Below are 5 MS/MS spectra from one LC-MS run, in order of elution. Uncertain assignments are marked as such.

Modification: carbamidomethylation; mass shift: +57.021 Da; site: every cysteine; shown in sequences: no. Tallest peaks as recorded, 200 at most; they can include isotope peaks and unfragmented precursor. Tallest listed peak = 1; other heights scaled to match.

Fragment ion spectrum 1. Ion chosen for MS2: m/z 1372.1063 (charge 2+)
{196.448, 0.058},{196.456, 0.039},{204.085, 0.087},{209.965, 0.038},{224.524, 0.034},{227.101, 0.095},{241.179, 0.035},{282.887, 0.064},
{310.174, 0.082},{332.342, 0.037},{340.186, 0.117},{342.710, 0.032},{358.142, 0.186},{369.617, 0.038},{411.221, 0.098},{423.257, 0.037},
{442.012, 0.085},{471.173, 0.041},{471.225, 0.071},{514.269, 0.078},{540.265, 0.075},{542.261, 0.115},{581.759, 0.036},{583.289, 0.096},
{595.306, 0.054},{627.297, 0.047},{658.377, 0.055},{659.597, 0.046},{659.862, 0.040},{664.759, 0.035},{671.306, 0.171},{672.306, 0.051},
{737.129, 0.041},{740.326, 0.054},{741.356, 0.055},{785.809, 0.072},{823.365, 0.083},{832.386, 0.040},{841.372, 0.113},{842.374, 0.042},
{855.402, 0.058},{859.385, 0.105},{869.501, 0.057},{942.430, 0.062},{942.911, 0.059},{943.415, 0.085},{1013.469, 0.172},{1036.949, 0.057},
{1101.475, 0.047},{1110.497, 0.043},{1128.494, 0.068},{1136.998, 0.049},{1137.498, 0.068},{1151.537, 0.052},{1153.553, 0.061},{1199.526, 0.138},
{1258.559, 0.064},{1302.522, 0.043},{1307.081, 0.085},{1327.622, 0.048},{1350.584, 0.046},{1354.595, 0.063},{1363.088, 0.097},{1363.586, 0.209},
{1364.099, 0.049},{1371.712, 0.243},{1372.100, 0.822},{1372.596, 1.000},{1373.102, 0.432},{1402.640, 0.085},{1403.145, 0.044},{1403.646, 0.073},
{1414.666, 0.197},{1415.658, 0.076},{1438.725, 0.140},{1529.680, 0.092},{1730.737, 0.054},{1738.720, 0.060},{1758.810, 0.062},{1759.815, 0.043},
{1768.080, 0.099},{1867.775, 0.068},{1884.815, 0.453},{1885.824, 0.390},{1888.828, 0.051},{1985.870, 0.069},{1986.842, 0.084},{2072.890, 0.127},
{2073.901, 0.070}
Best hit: MPELAESTPEEDSKADASNSACLYK [99%]
Error: -0.7 ppm
Protein match: Macrophage-capping protein (CAPG, A0A671VU84)
Explained peaks: 227.101 internal PE, 310.174 y2, 340.186 internal PEL, 358.142 b3, 411.221 internal PELA, 423.257 y3, 471.173 internal PEED, 471.225 b4, 514.269 a5, 540.265 internal PELAE, 542.261 b5, 583.289 y4, 627.297 internal PELAES, 671.306 b6, 672.306 b6 isotope, 740.326 b7-18, 741.356 y6, 841.372 b8-18, 842.374 b8-18 isotope, 855.402 y7, 859.385 b8, 942.430 y8, 942.911 y17^2+, 943.415 y17^2+ isotope, 1013.469 y9, 1036.949 y19^2+, 1101.475 y20^2+, 1110.497 y10-18, 1128.494 y10, 1136.998 y21^2+, 1137.498 y21^2+ isotope, 1199.526 y11, 1327.622 y12, 1363.088 prec-18^2+, 1363.586 prec-17^2+, 1364.099 prec-17^2+ isotope, 1372.100 prec^2+, 1372.596 prec^2+ isotope, 1373.102 prec^2+ 2nd isotope, 1414.666 y13, 1415.658 y13 isotope, 1529.680 y14, 1730.737 b16, 1867.775 y17-17, 1884.815 y17, 1885.824 y17 isotope, 1888.828 b18, 1985.870 y18, 2072.890 y19, 2073.901 y19 isotope

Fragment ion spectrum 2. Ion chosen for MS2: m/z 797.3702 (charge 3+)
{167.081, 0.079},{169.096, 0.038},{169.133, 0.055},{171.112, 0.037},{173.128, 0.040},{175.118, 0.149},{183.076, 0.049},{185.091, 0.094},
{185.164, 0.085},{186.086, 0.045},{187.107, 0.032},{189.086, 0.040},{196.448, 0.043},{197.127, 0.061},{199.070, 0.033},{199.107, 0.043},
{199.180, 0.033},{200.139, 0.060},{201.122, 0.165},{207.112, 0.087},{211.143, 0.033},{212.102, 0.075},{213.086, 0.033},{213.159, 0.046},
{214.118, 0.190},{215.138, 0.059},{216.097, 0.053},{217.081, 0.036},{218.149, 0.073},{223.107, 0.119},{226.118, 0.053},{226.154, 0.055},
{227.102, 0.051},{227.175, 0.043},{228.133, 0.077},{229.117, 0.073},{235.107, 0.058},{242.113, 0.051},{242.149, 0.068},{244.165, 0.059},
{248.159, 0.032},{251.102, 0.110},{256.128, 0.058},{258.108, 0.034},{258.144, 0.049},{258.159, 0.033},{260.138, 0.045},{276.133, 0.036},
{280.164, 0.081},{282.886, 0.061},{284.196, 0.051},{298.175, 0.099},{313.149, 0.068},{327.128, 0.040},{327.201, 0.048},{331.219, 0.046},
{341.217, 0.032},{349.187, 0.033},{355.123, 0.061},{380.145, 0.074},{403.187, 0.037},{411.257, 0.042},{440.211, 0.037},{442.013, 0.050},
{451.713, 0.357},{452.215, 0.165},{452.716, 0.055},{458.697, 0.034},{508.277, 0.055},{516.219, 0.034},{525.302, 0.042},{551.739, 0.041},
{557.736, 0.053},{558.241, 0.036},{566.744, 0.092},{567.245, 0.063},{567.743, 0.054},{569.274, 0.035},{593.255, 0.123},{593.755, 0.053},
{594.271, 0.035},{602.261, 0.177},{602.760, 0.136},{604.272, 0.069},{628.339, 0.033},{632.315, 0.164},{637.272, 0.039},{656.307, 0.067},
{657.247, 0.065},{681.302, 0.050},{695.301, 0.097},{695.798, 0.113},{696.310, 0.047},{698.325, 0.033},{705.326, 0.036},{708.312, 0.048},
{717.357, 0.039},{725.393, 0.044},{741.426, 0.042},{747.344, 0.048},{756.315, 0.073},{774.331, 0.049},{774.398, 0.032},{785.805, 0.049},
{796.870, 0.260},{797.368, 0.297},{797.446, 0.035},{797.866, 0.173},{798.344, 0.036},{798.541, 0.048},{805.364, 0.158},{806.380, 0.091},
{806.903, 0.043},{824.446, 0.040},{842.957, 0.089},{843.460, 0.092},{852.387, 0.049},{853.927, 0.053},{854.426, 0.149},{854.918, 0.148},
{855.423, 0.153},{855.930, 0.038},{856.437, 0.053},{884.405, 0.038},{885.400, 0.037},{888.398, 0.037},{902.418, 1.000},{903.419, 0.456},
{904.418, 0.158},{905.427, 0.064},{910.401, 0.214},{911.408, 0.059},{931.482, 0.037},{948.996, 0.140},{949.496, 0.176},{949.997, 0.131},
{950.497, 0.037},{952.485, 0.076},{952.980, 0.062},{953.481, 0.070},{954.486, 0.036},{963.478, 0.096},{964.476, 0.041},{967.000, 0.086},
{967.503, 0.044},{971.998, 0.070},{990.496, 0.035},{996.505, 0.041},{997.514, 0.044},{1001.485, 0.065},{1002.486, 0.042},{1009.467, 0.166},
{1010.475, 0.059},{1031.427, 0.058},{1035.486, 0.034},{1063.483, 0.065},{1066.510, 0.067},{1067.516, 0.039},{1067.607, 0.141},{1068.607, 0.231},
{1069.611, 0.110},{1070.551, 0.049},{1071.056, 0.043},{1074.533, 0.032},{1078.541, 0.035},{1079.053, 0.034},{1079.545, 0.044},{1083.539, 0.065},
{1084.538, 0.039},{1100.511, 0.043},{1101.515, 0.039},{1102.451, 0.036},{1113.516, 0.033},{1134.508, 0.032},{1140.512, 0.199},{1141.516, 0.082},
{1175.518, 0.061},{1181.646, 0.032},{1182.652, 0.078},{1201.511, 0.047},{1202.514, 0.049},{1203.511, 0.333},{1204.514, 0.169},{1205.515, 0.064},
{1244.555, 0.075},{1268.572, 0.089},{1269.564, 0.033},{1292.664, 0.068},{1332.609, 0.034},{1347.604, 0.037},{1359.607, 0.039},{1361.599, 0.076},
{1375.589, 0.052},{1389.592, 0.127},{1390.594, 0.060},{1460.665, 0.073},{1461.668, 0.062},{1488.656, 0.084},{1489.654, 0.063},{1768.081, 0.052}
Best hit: TWHDRGYDTAWVPPNCGMVK [90%]
Error: +6.5 ppm
Protein match: Uncharacterized LOC115575854 (LOC115575854, A0A671XHW8)
Explained peaks: 260.138 a2, 380.145 internal YDT, 403.187 y7^2+, 451.713 y8^2+, 452.215 y8^2+ isotope, 452.716 y8^2+ 2nd isotope, 516.219 b8^2+, 557.736 b9-18^2+, 558.241 b9-18^2+ isotope, 566.744 b9^2+, 567.245 b9^2+ isotope, 567.743 b9^2+ 2nd isotope, 593.255 b10-18^2+, 593.755 b10-18^2+ isotope, 594.271 y5, 602.261 b10^2+, 602.760 b10^2+ isotope, 657.247 internal PPNCGM, 695.301 b11^2+, 695.798 b11^2+ isotope, 708.312 y6, 805.364 y7, 902.418 y8, 903.419 y8 isotope, 904.418 y8 2nd isotope, 905.427 y8 3rd isotope, 1001.485 y9, 1002.486 y9 isotope, 1031.427 b8, 1175.518 a10, 1203.511 b10, 1204.514 b10 isotope, 1205.515 b10 2nd isotope, 1361.599 a11, 1389.592 b11, 1390.594 b11 isotope, 1460.665 a12, 1461.668 a12 isotope, 1488.656 b12, 1489.654 b12 isotope

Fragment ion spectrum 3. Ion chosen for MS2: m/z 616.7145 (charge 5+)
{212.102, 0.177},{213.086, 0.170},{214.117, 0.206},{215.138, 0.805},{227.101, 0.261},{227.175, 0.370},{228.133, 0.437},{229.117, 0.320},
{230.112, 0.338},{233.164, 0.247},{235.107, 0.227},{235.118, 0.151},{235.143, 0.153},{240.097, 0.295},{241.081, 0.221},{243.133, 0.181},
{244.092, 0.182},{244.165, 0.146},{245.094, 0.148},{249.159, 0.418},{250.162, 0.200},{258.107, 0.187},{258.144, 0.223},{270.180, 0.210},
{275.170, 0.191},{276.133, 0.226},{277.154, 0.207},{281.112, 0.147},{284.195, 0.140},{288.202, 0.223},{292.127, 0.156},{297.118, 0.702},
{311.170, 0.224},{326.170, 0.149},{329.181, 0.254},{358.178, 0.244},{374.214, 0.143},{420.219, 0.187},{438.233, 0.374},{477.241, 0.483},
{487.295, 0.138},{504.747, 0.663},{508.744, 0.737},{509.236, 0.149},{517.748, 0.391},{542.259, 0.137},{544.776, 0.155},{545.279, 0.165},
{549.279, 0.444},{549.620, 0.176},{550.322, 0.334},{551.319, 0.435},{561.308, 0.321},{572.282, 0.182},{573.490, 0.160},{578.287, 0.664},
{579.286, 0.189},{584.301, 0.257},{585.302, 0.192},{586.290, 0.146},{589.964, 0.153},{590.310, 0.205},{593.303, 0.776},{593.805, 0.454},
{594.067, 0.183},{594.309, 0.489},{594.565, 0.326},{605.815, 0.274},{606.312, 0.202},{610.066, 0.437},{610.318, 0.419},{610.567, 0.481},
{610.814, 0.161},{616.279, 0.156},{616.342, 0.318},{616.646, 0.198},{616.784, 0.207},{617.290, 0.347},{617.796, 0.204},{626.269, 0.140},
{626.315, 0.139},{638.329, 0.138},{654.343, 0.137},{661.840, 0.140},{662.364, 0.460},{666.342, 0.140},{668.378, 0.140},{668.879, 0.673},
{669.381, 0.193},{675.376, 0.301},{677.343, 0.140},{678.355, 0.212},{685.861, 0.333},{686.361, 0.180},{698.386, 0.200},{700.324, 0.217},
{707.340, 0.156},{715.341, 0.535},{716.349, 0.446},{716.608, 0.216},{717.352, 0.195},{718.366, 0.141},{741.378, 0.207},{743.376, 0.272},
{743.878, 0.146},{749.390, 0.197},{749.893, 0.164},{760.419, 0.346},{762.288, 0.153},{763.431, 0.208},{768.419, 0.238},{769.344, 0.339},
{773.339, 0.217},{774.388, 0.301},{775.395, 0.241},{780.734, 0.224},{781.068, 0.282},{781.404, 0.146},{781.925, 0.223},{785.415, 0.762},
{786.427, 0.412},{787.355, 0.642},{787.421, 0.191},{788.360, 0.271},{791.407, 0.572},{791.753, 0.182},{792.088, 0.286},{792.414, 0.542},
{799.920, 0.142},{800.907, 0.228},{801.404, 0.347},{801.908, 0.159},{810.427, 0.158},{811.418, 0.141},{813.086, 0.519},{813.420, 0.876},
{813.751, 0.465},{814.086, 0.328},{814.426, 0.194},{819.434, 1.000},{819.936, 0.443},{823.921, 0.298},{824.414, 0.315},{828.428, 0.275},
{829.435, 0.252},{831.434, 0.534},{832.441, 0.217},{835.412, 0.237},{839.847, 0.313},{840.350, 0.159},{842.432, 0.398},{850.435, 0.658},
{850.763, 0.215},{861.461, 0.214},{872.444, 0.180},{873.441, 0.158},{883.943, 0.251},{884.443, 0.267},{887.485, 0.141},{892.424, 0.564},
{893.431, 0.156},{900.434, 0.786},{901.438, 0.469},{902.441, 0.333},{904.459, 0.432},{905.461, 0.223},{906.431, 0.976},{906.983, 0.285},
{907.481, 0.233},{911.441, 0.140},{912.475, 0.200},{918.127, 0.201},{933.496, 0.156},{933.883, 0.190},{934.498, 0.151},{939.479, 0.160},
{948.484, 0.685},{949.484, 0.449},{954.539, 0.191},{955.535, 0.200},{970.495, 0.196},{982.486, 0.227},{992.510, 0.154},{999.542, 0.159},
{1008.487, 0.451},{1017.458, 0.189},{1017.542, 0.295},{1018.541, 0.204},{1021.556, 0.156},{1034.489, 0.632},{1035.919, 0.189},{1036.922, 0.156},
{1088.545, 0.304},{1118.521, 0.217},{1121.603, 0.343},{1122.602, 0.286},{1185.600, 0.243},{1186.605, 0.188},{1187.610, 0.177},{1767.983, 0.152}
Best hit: VTQGQEPPHLM(ox)SLFQGKPM(ox)IIHTGGTSR [90%]
Error: -0.6 ppm
Protein match: Scinderin like b (scinlb, A0A671XT38)
Explained peaks: 311.170 b3-18, 329.181 b3, 358.178 y7^2+, 420.219 y4, 477.241 y5, 544.776 y10^2+, 545.279 y10^2+ isotope, 549.279 y15^3+, 561.308 y11-64^2+, 578.287 y6, 579.286 y6 isotope, 584.301 y11-18^2+, 593.303 y11^2+, 593.805 y11^2+ isotope, 594.309 y11^2+ 2nd isotope, 626.269 b6-17, 677.343 y13-17^2+, 685.861 y13^2+, 686.361 y13^2+ isotope, 715.341 y7, 716.349 y7 isotope, 717.352 y7 2nd isotope, 741.378 y14-17^2+, 780.734 y21^3+, 781.068 y21^3+ isotope, 781.404 y21^3+ 2nd isotope, 810.427 y8-18, 813.086 y22^3+, 813.420 y22^3+ isotope, 813.751 y22^3+ 2nd isotope, 814.086 y22^3+ 3rd isotope, 828.428 y8, 829.435 y8 isotope, 1088.545 y10, 1121.603 y11-64, 1122.602 y11-64 isotope, 1185.600 y11, 1186.605 y11 isotope, 1187.610 y11 2nd isotope

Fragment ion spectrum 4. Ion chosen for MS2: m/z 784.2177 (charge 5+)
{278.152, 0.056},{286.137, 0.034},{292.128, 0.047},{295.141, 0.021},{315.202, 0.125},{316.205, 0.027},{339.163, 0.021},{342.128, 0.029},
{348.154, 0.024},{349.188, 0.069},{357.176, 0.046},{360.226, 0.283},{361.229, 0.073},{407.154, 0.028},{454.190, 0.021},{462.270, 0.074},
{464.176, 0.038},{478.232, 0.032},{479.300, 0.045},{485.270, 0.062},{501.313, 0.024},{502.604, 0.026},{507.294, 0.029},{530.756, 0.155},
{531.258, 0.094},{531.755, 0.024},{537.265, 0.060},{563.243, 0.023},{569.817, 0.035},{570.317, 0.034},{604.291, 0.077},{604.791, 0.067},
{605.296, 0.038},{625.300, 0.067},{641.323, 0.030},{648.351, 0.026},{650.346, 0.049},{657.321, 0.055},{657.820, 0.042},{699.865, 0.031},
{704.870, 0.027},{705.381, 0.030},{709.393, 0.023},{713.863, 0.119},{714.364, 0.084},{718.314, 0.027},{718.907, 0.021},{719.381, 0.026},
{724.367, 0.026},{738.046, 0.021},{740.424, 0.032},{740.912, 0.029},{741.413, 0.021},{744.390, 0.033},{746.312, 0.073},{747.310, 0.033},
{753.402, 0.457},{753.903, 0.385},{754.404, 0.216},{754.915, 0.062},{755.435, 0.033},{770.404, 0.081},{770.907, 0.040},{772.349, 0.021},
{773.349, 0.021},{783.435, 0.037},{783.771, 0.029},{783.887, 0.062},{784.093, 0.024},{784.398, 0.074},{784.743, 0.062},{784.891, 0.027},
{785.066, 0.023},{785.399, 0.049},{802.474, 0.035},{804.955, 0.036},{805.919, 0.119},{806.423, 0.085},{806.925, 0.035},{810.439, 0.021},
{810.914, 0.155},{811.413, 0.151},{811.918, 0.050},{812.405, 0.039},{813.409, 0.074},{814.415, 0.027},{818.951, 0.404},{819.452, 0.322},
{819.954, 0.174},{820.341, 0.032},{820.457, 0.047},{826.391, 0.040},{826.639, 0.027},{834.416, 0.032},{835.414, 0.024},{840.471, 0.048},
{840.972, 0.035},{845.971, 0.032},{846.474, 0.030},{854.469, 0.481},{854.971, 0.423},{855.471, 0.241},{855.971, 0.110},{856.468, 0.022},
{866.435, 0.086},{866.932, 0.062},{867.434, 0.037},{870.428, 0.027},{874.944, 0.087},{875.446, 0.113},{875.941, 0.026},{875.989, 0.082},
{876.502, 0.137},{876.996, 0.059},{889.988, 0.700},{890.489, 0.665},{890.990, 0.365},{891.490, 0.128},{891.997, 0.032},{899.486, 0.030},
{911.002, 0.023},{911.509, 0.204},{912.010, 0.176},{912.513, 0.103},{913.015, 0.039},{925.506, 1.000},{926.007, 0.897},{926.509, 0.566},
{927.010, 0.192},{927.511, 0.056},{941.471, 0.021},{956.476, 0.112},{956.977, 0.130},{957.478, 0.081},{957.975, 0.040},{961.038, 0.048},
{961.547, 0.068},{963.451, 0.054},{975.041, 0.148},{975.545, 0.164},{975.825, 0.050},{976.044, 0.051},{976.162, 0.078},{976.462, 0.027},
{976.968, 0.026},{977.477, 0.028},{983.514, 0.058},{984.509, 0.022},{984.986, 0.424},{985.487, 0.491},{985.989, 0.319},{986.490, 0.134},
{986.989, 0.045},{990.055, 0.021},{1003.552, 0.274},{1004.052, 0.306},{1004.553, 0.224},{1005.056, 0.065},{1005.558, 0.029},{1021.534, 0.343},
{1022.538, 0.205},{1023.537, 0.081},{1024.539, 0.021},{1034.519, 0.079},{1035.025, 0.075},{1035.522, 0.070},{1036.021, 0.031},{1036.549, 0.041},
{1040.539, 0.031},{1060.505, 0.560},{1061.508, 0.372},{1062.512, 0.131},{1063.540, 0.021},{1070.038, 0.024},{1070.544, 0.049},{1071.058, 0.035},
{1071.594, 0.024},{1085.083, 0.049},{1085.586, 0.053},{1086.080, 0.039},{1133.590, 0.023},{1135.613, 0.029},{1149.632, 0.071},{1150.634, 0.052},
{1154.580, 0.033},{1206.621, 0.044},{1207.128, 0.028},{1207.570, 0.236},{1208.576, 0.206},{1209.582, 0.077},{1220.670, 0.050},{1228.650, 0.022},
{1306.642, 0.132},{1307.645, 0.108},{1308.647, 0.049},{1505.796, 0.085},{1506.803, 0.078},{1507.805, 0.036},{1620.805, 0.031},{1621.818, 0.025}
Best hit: GVVDILDRDRLLAAEAAAVGYQDPSTAKPLSVFEAMK [99%]
Error: +3.0 ppm
Protein match: Desmoplakin b (LOC115591463, A0A671W225)
Explained peaks: 278.152 y2, 286.137 internal PST, 292.128 internal YQ, 348.154 internal FEA, 349.188 y3, 357.176 internal PSTA, 407.154 internal YQD, 464.176 internal GYQD, 478.232 y4, 485.270 internal PSTAK, 502.604 y14^3+, 625.300 y5, 704.870 y13^2+, 718.907 b13^2+, 724.367 y6, 744.390 y14-18^2+, 753.402 y14^2+, 753.903 y14^2+ isotope, 754.404 y14^2+ 2nd isotope, 810.439 b15-17^2+, 810.914 y15^2+, 811.413 y15^2+ isotope, 811.918 y15^2+ 2nd isotope, 818.951 b15^2+, 819.452 b15^2+ isotope, 819.954 b15^2+ 2nd isotope, 820.457 b15^2+ 3rd isotope, 854.469 b16^2+, 854.971 b16^2+ isotope, 855.471 b16^2+ 2nd isotope, 855.971 b16^2+ 3rd isotope, 866.435 y16-17^2+, 866.932 y16-17^2+ isotope, 867.434 y16-17^2+ 2nd isotope, 874.944 y16^2+, 875.446 y16^2+ isotope, 875.941 y16^2+ 2nd isotope, 889.988 b17^2+, 890.489 b17^2+ isotope, 890.990 b17^2+ 2nd isotope, 891.490 b17^2+ 3rd isotope, 925.506 b18^2+, 926.007 b18^2+ isotope, 926.509 b18^2+ 2nd isotope, 927.010 b18^2+ 3rd isotope, 956.476 y17^2+, 956.977 y17^2+ isotope, 957.478 y17^2+ 2nd isotope, 957.975 y17^2+ 3rd isotope, 975.041 b19^2+, 975.545 b19^2+ isotope, 976.044 b19^2+ 2nd isotope, 983.514 b9, 984.509 b9 isotope, 984.986 y18^2+, 985.487 y18^2+ isotope, 985.989 y18^2+ 2nd isotope, 986.490 y18^2+ 3rd isotope, 1003.552 b20^2+, 1004.052 b20^2+ isotope, 1004.553 b20^2+ 2nd isotope, 1005.056 b20^2+ 3rd isotope, 1021.534 y9, 1022.538 y9 isotope, 1023.537 y9 2nd isotope, 1024.539 y9 3rd isotope, 1034.519 y19^2+, 1035.025 y19^2+ isotope, 1035.522 y19^2+ 2nd isotope, 1036.021 y19^2+ 3rd isotope, 1070.038 y20^2+, 1070.544 y20^2+ isotope, 1085.083 b21^2+, 1085.586 b21^2+ isotope, 1086.080 b21^2+ 2nd isotope, 1149.632 y10, 1150.634 y10 isotope, 1206.621 b23^2+, 1207.128 b23^2+ isotope, 1220.670 y11, 1505.796 y14, 1506.803 y14 isotope, 1507.805 y14 2nd isotope

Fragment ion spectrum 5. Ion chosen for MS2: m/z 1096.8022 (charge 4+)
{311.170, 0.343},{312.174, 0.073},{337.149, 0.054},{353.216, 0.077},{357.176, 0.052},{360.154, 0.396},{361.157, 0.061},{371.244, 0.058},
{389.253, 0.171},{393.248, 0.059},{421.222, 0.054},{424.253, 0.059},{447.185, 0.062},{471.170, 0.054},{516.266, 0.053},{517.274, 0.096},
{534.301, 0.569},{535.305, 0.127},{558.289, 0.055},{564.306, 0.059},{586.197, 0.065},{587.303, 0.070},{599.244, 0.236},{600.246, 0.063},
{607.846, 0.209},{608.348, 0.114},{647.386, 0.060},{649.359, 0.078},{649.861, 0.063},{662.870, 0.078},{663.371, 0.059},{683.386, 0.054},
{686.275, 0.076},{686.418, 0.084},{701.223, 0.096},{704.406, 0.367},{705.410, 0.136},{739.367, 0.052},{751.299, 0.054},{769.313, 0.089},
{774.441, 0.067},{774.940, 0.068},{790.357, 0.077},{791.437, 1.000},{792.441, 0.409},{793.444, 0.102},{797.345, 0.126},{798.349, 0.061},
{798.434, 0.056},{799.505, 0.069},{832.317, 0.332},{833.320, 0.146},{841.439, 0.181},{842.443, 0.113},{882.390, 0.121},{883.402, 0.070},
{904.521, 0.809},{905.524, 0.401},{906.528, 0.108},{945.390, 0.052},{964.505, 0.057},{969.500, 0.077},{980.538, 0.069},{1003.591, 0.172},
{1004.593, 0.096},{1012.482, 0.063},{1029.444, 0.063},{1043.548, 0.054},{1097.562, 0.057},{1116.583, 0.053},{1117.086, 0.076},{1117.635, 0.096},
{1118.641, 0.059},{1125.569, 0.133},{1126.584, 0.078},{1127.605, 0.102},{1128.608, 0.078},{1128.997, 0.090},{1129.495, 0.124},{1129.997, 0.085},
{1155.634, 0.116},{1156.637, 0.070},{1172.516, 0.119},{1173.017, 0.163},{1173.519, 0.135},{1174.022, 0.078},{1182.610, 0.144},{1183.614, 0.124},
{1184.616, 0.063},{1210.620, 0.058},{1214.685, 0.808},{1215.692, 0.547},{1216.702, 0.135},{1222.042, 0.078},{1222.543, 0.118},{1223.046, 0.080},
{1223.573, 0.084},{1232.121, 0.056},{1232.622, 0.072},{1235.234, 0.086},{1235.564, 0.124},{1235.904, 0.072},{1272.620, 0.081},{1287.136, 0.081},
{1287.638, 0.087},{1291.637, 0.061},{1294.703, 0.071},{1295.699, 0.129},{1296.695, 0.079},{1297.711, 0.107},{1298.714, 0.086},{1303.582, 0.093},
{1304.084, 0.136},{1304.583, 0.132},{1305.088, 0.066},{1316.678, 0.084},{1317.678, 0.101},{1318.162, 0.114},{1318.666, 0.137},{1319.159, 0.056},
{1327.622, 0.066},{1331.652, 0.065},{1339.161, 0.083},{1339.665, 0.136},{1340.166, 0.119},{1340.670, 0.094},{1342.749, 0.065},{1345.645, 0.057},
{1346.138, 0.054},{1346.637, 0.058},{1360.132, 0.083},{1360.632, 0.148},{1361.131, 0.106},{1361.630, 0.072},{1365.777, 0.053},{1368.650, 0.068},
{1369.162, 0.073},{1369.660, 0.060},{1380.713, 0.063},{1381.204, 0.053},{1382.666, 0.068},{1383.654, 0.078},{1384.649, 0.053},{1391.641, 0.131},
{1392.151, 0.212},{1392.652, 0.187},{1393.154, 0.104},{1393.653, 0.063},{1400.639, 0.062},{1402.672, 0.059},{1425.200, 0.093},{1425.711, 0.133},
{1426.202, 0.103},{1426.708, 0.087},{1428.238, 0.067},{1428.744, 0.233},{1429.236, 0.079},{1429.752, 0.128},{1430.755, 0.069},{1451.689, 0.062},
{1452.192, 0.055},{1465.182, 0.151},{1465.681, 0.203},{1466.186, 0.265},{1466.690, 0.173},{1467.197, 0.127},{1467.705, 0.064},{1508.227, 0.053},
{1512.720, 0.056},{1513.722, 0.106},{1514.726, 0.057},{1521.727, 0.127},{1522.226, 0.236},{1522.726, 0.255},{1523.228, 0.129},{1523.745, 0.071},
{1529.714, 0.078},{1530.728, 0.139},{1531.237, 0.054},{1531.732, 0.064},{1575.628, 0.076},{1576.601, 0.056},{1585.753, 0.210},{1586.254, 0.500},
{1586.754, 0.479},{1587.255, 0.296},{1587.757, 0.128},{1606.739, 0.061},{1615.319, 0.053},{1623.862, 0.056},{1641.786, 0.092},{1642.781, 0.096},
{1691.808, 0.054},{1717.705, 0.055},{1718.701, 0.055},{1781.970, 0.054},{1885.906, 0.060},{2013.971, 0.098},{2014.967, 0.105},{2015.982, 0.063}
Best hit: no reliable match

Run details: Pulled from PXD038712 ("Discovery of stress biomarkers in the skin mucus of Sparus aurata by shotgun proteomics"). Organism: Sparus aurata. Sample conditions: material: skin mucus; treatment: hypoxia. Enzyme: trypsin. The data come from Q Exactive.